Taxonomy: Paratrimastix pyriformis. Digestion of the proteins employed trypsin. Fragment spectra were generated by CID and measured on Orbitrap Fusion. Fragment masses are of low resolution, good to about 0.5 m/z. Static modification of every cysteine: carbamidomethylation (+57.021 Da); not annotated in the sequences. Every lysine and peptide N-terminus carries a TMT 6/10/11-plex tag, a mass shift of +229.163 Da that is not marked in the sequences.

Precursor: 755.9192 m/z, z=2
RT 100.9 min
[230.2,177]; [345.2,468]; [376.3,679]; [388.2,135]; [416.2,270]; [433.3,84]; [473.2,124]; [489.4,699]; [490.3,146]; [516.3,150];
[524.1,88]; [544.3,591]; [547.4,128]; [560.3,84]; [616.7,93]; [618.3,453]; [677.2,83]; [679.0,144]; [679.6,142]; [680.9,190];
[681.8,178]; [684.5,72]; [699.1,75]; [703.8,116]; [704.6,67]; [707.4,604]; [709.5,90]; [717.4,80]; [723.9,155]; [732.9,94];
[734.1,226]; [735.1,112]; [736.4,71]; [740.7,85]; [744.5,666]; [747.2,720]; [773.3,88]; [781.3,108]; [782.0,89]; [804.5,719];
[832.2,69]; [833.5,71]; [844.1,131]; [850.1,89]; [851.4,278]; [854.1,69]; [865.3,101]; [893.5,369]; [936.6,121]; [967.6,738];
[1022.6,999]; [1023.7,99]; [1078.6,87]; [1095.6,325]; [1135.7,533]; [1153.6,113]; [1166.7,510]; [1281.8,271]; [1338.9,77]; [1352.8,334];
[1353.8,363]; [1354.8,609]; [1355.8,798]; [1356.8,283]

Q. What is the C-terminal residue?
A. Lysine, written K.

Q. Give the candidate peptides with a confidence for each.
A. DAQYWELK
Posterior probability: 99%

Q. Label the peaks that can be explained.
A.
| m/z | ion |
|---|---|
| 345.2 | b1 |
| 376.3 | y1 |
| 388.2 | a2 |
| 416.2 | b2 |
| 489.4 | y2 |
| 490.3 | y2 isotope |
| 516.3 | a3 |
| 544.3 | b3 |
| 618.3 | y3 |
| 707.4 | b4 |
| 747.2 | p-H2O++ |
| 804.5 | y4 |
| 893.5 | b5 |
| 967.6 | y5 |
| 1022.6 | b6 |
| 1023.7 | b6 isotope |
| 1078.6 | y6-NH3 |
| 1095.6 | y6 |
| 1135.7 | b7 |
| 1166.7 | y7 |